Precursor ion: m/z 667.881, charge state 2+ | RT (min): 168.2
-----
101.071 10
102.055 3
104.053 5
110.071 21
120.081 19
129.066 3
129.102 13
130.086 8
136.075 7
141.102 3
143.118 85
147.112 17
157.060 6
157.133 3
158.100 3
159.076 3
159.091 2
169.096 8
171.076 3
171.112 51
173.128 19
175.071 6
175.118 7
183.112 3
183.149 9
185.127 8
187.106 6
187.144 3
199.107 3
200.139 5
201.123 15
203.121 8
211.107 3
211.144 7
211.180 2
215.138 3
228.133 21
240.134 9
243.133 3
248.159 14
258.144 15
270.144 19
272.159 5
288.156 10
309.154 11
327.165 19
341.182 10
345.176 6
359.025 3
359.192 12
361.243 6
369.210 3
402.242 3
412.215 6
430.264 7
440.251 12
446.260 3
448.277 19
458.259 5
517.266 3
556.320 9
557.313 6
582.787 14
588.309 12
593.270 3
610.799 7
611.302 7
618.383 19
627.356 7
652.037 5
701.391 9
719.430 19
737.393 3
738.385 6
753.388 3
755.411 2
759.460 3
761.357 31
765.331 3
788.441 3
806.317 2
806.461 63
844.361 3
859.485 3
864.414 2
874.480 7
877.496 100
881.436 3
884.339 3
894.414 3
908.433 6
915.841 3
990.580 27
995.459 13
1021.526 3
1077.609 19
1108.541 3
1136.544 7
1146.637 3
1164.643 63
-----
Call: AVSSLASTGLSLTK 99%
Molecular formula: C57H103N15O21
Backbone bonds with an ion: 11 of 13
Protein: Phosphatidylinositol-binding clathrin assembly protein (PICALM, Q13492)
Location: 305-318
Species: Homo sapiens
Observed mass: 1333.747 Da
Ion assignments:
  129.102 y1-H2O
  130.086 y1-NH3
  143.118 a2
  147.112 y1
  157.060 internal-SS-H2O
  157.133 internal-LA-CO
  159.076 internal-AS
  169.096 internal-VS-H2O
  171.112 b2
  173.128 internal-SL-CO
  175.071 internal-SS
  183.112 internal-SL-H2O
  185.127 internal-LA
  187.106 internal-VS
  187.144 internal-LT-CO
  201.123 internal-SL
  215.138 internal-LT
  240.134 b3-H2O
  248.159 y2
  258.144 b3
  270.144 internal-SSL-H2O
  272.159 internal-SLA
  288.156 internal-SSL
  327.165 b4-H2O
  345.176 b4
  359.192 internal-SSLA
  361.243 y3
  430.264 y4-H2O
  440.251 b5-H2O
  448.277 y4
  458.259 b5
  618.383 y6
  719.430 y7
  806.461 y8
  859.485 y9-H2O
  877.496 y9
  990.580 y10
  1077.609 y11
  1146.637 y12-H2O
  1164.643 y12

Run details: The origin of the sample is Homo sapiens. Experimental condition: fraction: 02. Ions fragmented via HCD.